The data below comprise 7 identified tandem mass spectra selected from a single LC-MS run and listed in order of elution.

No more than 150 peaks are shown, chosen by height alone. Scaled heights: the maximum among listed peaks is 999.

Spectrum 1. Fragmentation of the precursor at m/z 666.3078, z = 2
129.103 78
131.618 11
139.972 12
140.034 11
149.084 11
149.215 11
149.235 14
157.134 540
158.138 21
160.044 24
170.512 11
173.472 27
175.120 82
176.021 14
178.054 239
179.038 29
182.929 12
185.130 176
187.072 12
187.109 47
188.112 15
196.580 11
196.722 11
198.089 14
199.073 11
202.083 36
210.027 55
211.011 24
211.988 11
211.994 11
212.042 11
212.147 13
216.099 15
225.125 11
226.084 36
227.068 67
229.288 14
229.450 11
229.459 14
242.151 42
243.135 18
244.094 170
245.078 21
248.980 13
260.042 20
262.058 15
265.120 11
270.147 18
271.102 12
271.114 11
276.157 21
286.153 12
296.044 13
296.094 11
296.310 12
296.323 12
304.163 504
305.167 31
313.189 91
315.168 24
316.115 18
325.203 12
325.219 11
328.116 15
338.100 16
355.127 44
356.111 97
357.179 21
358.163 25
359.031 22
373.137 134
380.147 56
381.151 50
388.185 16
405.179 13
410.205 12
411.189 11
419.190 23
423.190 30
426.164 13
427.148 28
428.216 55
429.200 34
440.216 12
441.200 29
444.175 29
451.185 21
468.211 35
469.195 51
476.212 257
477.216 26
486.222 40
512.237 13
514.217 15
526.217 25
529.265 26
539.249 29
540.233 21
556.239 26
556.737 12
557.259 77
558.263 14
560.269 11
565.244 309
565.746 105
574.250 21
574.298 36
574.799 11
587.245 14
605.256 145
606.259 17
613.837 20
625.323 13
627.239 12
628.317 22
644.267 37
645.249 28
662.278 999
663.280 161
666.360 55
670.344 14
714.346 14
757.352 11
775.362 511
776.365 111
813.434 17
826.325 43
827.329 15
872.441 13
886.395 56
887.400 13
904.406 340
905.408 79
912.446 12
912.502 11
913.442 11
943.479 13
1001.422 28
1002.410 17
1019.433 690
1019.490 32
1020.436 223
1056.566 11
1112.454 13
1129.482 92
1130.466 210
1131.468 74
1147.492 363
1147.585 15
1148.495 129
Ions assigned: y1+ (175.120); y2+ (304.163); y3+ (419.190); y4+ (476.212); y5+ (605.256); y6+ (662.278); y7+ (775.362); y7++ (388.185); y8+ (904.406); y9+ (1019.433); y10+ (1147.492); y10++ (574.250); b2+ (185.130); b3+ (313.189); b4+ (428.216); b5+ (557.259); b6+ (670.344); y2-H2O+ (286.153); y5-H2O+ (587.245); y6-H2O+ (644.267); y6-NH3+ (645.249); y7-H2O+ (757.352); y8-H2O+ (886.395); y9-H2O+ (1001.422); y9-NH3+ (1002.410); y10-H2O+ (1129.482); y10-NH3+ (1130.466); y10-H2O++ (565.244); b4-H2O+ (410.205); b4-NH3+ (411.189); b5-H2O+ (539.249); b5-NH3+ (540.233); a2+ (157.134); a5+ (529.265); int GE (187.072); int QD-CO (216.099); int EL-H2O (225.125); int DE-H2O (227.068); int IQ (242.151); int EL (243.135); int QD (244.094); int DE (245.078); int QDE-H2O (355.127); int IQD (357.179); int DEL (358.163); int QDE (373.137); int ELGE (429.200); int IQDE (486.222); a2+ isotope (158.138); y2+ isotope (305.167); y4+ isotope (477.216); b5+ isotope (558.263); y10-H2O++ isotope (565.746); y5+ isotope (606.259); y6+ isotope (663.280); y7+ isotope (776.365); y8-H2O+ isotope (887.400); y8+ isotope (905.408); y9+ isotope (1020.436); y10-NH3+ isotope (1131.468); y10+ isotope (1148.495)
First choice: AIQDELGEGDER [near certain]
Elemental formula: C53H86N16O24
Theoretical neutral mass: 1330.6001 Da
Precursor error: +0.7 ppm
Bonds covered: 10 of 11

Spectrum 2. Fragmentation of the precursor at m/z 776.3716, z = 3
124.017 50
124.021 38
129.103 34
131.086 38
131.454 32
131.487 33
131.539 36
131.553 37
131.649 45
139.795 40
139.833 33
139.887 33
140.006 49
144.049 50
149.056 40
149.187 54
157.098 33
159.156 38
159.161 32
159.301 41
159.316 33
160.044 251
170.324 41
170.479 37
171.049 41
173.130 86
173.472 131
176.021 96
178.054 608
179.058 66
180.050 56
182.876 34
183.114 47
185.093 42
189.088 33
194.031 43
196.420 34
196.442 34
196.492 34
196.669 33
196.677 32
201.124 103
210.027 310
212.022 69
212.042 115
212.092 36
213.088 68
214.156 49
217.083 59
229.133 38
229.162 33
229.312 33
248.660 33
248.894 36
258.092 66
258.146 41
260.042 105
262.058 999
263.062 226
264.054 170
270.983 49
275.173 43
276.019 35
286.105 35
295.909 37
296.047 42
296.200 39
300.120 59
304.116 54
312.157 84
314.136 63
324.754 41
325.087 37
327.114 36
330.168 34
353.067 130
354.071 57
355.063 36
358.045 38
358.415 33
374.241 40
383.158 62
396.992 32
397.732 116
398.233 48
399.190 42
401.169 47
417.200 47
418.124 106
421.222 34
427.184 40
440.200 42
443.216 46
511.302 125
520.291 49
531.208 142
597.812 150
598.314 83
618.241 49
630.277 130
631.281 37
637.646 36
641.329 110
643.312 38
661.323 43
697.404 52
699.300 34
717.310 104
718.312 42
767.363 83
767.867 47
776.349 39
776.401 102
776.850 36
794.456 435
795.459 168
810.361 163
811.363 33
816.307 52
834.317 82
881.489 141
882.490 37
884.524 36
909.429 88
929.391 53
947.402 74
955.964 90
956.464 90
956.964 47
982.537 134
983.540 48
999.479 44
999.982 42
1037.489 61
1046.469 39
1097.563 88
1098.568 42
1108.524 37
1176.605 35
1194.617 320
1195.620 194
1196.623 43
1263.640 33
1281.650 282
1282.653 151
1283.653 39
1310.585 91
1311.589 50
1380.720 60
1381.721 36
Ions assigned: y2+ (275.173); y3+ (374.241); y4+ (511.302); y6+ (697.404); y7+ (794.456); y7++ (397.732); y8+ (881.489); y9+ (982.537); y10+ (1097.563); y11+ (1194.617); y11++ (597.812); y12+ (1281.650); y12++ (641.329); y13+ (1380.720); y17++ (955.964); y18++ (999.479); b2+ (201.124); b3+ (330.168); b4+ (417.200); b7+ (834.317); b8+ (947.402); b9+ (1046.469); y1-H2O+ (129.103); y2-NH3+ (258.146); y11-H2O+ (1176.605); y12-H2O+ (1263.640); b2-H2O+ (183.114); b3-H2O+ (312.157); b4-H2O+ (399.190); b7-H2O+ (816.307); b8-H2O+ (929.391); a2+ (173.130); int SES-H2O (286.105); int SPD (300.120); int SES (304.116); int ESP (314.136); int SESP (401.169); int PC(+57.02)C(+57.02) (418.124); int PSVH (421.222); int PSVHV (520.291); int PC(+57.02)C(+57.02)L (531.208); int PC(+57.02)C(+57.02)LV (630.277); int PC(+57.02)C(+57.02)LVS (717.310); y7++ isotope (398.233); y11++ isotope (598.314); int PC(+57.02)C(+57.02)LV isotope (631.281); int PC(+57.02)C(+57.02)LVS isotope (718.312); y7+ isotope (795.459); y8+ isotope (882.490); y17++ isotope (956.464); y17++ 2nd isotope (956.964); y9+ isotope (983.540); y18++ isotope (999.982); y10+ isotope (1098.568); y11+ isotope (1195.620); y11+ 2nd isotope (1196.623); y12+ isotope (1282.653); y12+ 2nd isotope (1283.653); y13+ isotope (1381.721)
First choice: LSESPC(+57.02)C(+57.02)LVSPDTSPSVHVQK [near certain]
Elemental formula: C97H159N27O35S2
Theoretical neutral mass: 2326.0933 Da
Precursor error: -0.2 ppm
Bonds covered: 15 of 20

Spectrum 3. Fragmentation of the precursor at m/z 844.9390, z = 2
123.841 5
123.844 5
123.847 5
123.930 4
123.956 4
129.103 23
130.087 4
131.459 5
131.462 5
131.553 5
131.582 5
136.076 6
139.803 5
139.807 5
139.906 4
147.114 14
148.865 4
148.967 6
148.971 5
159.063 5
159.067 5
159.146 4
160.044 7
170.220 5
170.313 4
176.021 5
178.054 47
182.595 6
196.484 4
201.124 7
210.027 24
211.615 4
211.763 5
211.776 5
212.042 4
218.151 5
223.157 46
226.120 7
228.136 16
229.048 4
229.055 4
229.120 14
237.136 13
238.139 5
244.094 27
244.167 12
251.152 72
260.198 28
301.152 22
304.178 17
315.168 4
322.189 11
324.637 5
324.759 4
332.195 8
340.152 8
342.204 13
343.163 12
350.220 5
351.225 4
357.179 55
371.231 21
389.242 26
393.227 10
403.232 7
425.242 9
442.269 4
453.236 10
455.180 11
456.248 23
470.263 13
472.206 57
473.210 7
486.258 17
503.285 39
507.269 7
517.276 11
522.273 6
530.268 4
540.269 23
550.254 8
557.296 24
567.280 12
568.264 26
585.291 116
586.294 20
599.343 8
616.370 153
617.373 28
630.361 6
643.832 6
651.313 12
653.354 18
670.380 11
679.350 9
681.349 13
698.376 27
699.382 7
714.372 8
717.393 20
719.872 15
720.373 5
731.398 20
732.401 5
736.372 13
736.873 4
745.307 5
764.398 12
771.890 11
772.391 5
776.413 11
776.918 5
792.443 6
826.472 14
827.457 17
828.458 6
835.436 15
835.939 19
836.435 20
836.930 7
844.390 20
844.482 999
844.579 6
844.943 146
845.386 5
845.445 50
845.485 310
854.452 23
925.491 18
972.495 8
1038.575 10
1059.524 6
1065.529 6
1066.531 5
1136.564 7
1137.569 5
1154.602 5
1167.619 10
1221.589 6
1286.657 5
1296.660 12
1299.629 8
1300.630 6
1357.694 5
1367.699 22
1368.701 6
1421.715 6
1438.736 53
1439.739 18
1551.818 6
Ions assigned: y1+ (147.114); y2+ (218.151); y3+ (332.195); y4+ (403.232); y5+ (517.276); y6+ (630.361); y7+ (717.393); y8+ (854.452); y9+ (925.491); y10+ (1038.575); y11+ (1167.619); y12+ (1296.660); y13+ (1367.699); y14+ (1438.736); y14++ (719.872); y15+ (1551.818); y15++ (776.413); b2+ (251.152); b3+ (322.189); b4+ (393.227); b5+ (522.273); b6+ (651.313); b7+ (764.398); b8+ (835.436); b9+ (972.495); b10+ (1059.524); b10++ (530.268); b12+ (1286.657); b12++ (643.832); b13+ (1357.694); b13++ (679.350); b14++ (736.372); b15++ (771.890); y1-H2O+ (129.103); y1-NH3+ (130.087); y2-NH3+ (201.124); y3-NH3+ (315.168); y14-NH3+ (1421.715); b3-H2O+ (304.178); b11-H2O+ (1154.602); a2+ (223.157); parent-H2O++ (835.939); parent++ (844.943); y14++ isotope (720.373); b14++ isotope (736.873); b15++ isotope (772.391); y15++ isotope (776.918); parent-H2O++ isotope (836.435); parent-H2O++ 2nd isotope (836.930); parent++ isotope (845.445); y13+ isotope (1368.701); y14+ isotope (1439.739)
First choice: HLAAEELAHSINANAK [near certain]
Elemental formula: C72H117N23O24
Theoretical neutral mass: 1687.8642 Da
Precursor error: -0.4 ppm
Bonds covered: 15 of 15

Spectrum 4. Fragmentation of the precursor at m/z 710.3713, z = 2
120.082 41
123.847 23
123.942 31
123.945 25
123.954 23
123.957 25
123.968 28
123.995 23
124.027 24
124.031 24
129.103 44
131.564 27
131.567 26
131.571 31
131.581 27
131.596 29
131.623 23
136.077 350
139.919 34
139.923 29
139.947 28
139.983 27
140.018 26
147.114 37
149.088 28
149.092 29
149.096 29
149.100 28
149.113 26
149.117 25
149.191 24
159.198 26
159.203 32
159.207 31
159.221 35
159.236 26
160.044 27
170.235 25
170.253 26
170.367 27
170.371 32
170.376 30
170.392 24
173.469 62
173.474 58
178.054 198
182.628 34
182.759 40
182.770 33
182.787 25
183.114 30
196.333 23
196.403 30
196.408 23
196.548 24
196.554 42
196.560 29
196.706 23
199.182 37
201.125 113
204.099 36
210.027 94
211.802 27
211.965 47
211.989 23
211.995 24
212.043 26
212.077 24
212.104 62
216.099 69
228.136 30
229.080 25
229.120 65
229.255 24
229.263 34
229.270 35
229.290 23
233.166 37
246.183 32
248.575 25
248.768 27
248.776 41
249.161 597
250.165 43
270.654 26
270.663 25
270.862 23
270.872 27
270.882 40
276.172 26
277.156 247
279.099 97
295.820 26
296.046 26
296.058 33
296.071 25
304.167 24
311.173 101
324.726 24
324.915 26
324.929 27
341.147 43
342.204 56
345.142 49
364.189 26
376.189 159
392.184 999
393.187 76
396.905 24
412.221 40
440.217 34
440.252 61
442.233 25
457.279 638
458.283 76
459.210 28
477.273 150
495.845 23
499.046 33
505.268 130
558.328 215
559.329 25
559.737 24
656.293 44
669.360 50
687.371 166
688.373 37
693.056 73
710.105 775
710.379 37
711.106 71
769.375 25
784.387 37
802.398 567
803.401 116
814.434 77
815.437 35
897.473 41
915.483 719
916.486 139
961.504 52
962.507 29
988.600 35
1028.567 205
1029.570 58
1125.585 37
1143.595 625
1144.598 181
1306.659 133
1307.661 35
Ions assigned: y1+ (147.114); y2+ (246.183); y4+ (457.279); y5+ (558.328); y6+ (687.371); y7+ (802.398); y8+ (915.483); y9+ (1028.567); y10+ (1143.595); y11+ (1306.659); b2+ (277.156); b3+ (392.184); b4+ (505.268); y1-H2O+ (129.103); y4-NH3+ (440.252); y6-H2O+ (669.360); y7-H2O+ (784.387); y8-H2O+ (897.473); y10-H2O+ (1125.585); a2+ (249.161); a3+ (364.189); a4+ (477.273); parent++ (710.379); int DI-CO (201.125); int PN (212.104); int DI (229.120); int YD (279.099); int PNV (311.173); int DII (342.204); int TPNV (412.221); int IDET (459.210); immonium Y (136.077); a2+ isotope (250.165); b3+ isotope (393.187); y4+ isotope (458.283); y5+ isotope (559.329); y6+ isotope (688.373); y7+ isotope (803.401); y8+ isotope (916.486); y9+ isotope (1029.570); y10+ isotope (1144.598); y11+ isotope (1307.661)
First choice: IYDIIDETPNVK [near certain]
Elemental formula: C64H102N14O22
Theoretical neutral mass: 1418.7293 Da
Precursor error: -0.9 ppm
Bonds covered: 10 of 11

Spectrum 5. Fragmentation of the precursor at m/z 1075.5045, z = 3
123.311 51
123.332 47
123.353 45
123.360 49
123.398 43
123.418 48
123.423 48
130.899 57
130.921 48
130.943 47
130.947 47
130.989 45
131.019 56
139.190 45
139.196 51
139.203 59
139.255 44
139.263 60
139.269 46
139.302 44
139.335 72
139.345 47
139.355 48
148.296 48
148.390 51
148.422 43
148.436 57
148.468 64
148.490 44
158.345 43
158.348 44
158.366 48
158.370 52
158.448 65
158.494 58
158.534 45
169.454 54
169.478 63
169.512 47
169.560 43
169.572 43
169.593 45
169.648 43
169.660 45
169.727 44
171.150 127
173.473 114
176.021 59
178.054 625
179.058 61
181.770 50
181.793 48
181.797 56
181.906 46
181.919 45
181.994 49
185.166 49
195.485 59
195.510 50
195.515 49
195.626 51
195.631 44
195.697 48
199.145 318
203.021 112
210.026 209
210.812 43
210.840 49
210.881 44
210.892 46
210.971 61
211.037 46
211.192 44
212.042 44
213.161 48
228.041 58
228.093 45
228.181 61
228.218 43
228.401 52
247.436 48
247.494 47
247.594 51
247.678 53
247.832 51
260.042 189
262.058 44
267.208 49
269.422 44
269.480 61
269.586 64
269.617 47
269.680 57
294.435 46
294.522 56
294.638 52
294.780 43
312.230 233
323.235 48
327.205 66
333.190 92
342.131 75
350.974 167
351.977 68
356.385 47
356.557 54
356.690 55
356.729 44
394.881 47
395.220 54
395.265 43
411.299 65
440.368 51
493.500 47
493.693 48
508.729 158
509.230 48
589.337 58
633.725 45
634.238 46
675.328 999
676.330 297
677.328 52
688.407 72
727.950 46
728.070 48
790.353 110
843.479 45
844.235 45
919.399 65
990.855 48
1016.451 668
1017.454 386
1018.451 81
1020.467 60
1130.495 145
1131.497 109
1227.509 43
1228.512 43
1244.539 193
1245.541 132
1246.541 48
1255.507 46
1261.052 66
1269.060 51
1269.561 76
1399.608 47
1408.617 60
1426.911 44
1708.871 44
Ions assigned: y3+ (333.190); y6+ (675.328); y7+ (790.353); y8+ (919.399); y9+ (1016.451); y9++ (508.729); y10+ (1130.495); y11+ (1244.539); y22++ (1269.060); b2+ (199.145); b3+ (312.230); b4+ (411.299); b6+ (688.407); y11-NH3+ (1227.509); a2+ (171.150); int IVN (327.205); int PED (342.131); y9++ isotope (509.230); y6+ isotope (676.330); y6+ 2nd isotope (677.328); y9+ isotope (1017.454); y9+ 2nd isotope (1018.451); y10+ isotope (1131.497); y11-NH3+ isotope (1228.512); y11+ isotope (1245.541); y11+ 2nd isotope (1246.541); y22++ isotope (1269.561)
First choice: VVIVNYPEGHVEELEC(+57.02)INNPEDPNMGTR [very likely]
Elemental formula: C137H214N38O48S2
Theoretical neutral mass: 3223.4914 Da
Precursor error: +0.1 ppm
Bonds covered: 11 of 27

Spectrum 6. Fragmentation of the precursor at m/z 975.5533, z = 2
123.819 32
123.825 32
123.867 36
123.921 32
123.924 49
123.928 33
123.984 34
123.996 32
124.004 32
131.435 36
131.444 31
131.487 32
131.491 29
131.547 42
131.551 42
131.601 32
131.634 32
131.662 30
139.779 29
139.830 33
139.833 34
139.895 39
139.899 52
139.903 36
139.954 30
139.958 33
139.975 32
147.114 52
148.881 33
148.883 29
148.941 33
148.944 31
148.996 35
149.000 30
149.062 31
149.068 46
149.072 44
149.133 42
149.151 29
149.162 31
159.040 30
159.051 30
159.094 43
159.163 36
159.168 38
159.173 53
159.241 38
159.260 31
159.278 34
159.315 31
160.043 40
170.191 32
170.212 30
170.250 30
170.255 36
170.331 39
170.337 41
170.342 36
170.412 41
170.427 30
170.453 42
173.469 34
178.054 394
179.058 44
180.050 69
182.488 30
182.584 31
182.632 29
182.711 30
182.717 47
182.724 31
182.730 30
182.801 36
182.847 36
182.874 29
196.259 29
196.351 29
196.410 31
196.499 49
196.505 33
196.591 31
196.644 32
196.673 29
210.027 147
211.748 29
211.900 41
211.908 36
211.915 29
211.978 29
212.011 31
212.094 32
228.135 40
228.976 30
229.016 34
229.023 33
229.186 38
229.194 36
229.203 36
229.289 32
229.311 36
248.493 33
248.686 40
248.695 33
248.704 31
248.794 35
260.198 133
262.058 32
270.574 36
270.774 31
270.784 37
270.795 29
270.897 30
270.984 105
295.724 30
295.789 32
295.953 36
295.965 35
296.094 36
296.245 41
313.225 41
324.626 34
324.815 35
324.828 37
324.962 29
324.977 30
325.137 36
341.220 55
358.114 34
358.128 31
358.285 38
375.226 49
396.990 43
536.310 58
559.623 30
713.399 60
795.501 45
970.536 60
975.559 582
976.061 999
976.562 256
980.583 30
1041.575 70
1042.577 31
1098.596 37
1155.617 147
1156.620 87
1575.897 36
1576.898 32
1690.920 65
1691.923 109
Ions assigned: y1+ (147.114); y2+ (260.198); y3+ (375.226); y7+ (795.501); y10+ (980.583); b7+ (713.399); b10+ (970.536); b11+ (1041.575); b12+ (1098.596); b13+ (1155.617); b17+ (1575.897); b18+ (1690.920); parent++ (975.559); parent++ isotope (976.061); parent++ 2nd isotope (976.562); b11+ isotope (1042.577); b13+ isotope (1156.620); b17+ isotope (1576.898); b18+ isotope (1691.923)
First choice: GIRDTAVTGVAGGPPLIDIK [very likely]
Elemental formula: C86H148N24O27
Theoretical neutral mass: 1949.0946 Da
Precursor error: -1.3 ppm
Bonds covered: 8 of 19

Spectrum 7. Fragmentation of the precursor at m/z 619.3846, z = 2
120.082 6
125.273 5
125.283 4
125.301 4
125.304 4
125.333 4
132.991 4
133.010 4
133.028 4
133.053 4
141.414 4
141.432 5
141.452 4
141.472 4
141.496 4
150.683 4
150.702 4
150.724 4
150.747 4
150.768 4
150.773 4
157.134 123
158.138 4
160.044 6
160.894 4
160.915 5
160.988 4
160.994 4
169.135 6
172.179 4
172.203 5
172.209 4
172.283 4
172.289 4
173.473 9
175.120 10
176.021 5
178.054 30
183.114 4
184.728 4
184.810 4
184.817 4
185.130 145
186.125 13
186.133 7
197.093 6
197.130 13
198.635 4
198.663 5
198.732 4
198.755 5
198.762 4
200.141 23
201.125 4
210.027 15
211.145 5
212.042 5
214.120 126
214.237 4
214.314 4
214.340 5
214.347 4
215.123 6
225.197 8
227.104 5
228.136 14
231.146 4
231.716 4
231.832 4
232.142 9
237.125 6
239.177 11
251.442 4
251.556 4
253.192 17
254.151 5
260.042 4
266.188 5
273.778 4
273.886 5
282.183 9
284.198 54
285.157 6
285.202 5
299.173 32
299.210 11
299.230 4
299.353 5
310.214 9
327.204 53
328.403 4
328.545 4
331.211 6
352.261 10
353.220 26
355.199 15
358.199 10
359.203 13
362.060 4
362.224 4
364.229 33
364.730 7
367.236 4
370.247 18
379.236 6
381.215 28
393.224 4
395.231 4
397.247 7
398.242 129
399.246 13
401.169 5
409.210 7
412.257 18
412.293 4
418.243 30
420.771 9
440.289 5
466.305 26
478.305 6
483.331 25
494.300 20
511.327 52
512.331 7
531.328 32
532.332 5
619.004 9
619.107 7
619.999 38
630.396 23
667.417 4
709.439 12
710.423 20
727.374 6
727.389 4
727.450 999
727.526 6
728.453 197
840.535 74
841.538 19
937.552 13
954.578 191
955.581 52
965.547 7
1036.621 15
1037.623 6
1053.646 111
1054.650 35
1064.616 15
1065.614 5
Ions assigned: y1+ (175.120); y2+ (232.142); y3+ (331.211); y4+ (418.243); y5+ (531.328); y6+ (630.396); y7+ (727.450); y7++ (364.229); y8+ (840.535); y8++ (420.771); y9+ (954.578); y10+ (1053.646); b2+ (185.130); b3+ (284.198); b4+ (398.242); b5+ (511.327); y7-H2O+ (709.439); y7-NH3+ (710.423); y8-NH3++ (412.257); y9-NH3+ (937.552); y10-NH3+ (1036.621); b3-H2O+ (266.188); b4-NH3+ (381.215); b5-NH3+ (494.300); a2+ (157.134); a4+ (370.247); a5+ (483.331); int PV-CO (169.135); int LS-H2O (183.114); int VN-CO (186.125); int PV (197.130); int NI-CO (200.141); int LS (201.125); int IP (211.145); int VN (214.120); int NI (228.136); int IPV (310.214); int IVN (327.204); int PVLS (397.247); int IVNI (440.289); a2+ isotope (158.138); b2+ isotope (186.133); b3+ isotope (285.202); y7++ isotope (364.730); b4+ isotope (399.246); b5+ isotope (512.331); y5+ isotope (532.332); y7+ isotope (728.453); y8+ isotope (841.538); y9+ isotope (955.581); y10-NH3+ isotope (1037.623); y10+ isotope (1054.650)
First choice: AIVNIPVLSVGR [near certain]
Elemental formula: C56H100N16O15
Theoretical neutral mass: 1236.7554 Da
Precursor error: -0.6 ppm
Bonds covered: 10 of 11

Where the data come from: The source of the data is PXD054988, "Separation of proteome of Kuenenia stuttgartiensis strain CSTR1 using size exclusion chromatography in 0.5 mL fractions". Sample from Candidatus Kuenenia stuttgartensis. Cell extract of the anammox bacterium Kuenenia stuttgartiensis strain CSTR1 was separated by size exclusion chromatography into 0.5 mL fractions. Each fraction and the crude extract were analysed by shotgun proteomics to map protein elution profiles. Sample conditions: run type: fraction series; strain: CSTR1; material: cell extract; extract: size exclusion fraction F17 (0.5 mL); fraction: F17. Proteolytic enzyme: trypsin. Fragmentation: HCD; instrument: Orbitrap Fusion.